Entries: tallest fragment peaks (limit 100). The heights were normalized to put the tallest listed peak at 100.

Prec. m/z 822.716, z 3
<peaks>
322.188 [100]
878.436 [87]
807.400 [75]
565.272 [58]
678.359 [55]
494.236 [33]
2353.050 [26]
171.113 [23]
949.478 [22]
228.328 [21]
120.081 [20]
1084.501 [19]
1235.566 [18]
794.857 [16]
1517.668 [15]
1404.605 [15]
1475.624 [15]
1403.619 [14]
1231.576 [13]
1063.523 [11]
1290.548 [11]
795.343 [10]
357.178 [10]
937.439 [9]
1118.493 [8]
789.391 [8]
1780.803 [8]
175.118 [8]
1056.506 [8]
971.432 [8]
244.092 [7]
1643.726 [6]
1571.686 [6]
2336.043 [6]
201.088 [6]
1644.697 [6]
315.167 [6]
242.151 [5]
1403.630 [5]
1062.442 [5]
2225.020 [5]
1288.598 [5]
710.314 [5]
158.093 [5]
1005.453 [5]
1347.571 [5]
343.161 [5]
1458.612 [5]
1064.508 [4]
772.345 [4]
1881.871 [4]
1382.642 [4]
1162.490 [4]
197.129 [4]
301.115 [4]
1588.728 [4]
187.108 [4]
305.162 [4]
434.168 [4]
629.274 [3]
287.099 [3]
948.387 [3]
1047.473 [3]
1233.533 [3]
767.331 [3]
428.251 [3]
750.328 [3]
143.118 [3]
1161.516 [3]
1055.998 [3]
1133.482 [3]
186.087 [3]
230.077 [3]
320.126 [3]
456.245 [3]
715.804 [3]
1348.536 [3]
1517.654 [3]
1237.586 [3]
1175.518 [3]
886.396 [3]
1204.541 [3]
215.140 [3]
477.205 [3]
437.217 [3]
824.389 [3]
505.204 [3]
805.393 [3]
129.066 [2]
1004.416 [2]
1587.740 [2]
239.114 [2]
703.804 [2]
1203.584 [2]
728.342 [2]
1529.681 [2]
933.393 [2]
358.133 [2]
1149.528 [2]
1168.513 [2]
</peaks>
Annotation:
120.08: imm(F)
129.07: GA internal
143.12: a2
158.09: y1-NH3
171.11: b2
175.12: y1
186.09: NA internal
201.09: AE internal
230.08: DN internal
239.11: TH internal
242.15: b3
244.09: GAD internal
287.10: GDN internal
301.12: DNA internal
305.16: y2-NH3
320.13: FGD internal
322.19: y2
343.16: GADV internal
357.18: b4
358.13: GDNA internal
428.25: a5
434.17: FGDN internal
437.22: y3
456.25: b5
477.21: y4-NH3
494.24: y4
565.27: y5
678.36: y6
750.33: b15-H2O++
789.39: y7-H2O
794.86: b16++
805.39: b8-H2O
807.40: y7
878.44: y8
937.44: b10
949.48: y9
1056.51: a11
1063.52: y10
1084.50: b11
1161.52: y11-NH3
1168.51: y23-NH3++
1203.58: a12
1231.58: b12
1235.57: y12
1288.60: b13
1382.64: y13
1403.62: b14
1517.67: b15
1571.69: b16-NH3
1780.80: y17
1881.87: y18
2336.04: y23-NH3
2353.05: y23
Proposed sequence: IGADVETHGGFFGDNAAELAGDFR
Certainty: 99%
Mods: none
Explained intensity: 77%
Bond coverage: 21 of 23
Protein: Uncharacterized protein, YkwD family (NCTC10529_02061, A0AAX2J747)
Residues: 360-383
Species: Kingella kingae
Measured neutral mass: 2465.126 Da
Order not shown by the fragments: H8-G10

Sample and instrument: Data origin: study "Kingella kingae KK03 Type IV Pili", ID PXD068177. Organism(s): Kingella kingae PYKK081. Recorded for this sample: strain: KK03; genotype: wild type; material: purified type IV pili; medium: chocolate agar. Protein cleavage by trypsin. Instrument: Orbitrap Exploris 480.